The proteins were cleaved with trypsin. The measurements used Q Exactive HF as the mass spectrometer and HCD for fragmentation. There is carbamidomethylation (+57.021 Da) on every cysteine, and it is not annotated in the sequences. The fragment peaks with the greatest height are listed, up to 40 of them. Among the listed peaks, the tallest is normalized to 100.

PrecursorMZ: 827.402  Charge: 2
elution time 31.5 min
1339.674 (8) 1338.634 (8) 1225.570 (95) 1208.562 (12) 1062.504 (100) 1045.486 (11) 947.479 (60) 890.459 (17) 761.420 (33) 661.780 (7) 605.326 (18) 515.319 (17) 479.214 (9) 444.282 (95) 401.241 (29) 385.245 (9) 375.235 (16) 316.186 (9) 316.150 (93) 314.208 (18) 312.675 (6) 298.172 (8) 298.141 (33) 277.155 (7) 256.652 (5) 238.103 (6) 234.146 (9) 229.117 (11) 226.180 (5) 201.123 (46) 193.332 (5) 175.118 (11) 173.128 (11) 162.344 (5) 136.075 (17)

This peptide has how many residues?
15 residues in total.

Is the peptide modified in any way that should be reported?
Modifications to report: none.

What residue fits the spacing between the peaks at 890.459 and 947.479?
The residue mass of glycine (G) is 57.021, which matches the gap of 57.020.

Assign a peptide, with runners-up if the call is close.
ISDIYDGEGVTESLR
Assignment confidence: confident, 99%
Also possible: none in contention

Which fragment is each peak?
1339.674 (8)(?) 1338.634 (8)(?) 1225.570 (95)(y11) 1208.562 (12)(?) 1062.504 (100)(y10) 1045.486 (11)(y10-NH3) 947.479 (60)(y9) 890.459 (17)(y8) 761.420 (33)(y7) 661.780 (7)(?) 605.326 (18)(y5) 515.319 (17)(?) 479.214 (9)(int(SDIY)) 444.282 (95)(?) 401.241 (29)(?) 385.245 (9)(?) 375.235 (16)(y3) 316.186 (9)(?) 316.150 (93)(b3) 314.208 (18)(?) 312.675 (6)(?) 298.172 (8)(?) 298.141 (33)(b3-H2O) 277.155 (7)(int(IY)) 256.652 (5)(?) 238.103 (6)(?) 234.146 (9)(?) 229.117 (11)(int(DI)) 226.180 (5)(?) 201.123 (46)(b2) 193.332 (5)(?) 175.118 (11)(y1) 173.128 (11)(a2) 162.344 (5)(?) 136.075 (17)(Imm-Y)

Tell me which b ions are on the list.
b2 and b3.

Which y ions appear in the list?
y1, y3, y5, y7, y8, y9, y10 and y11.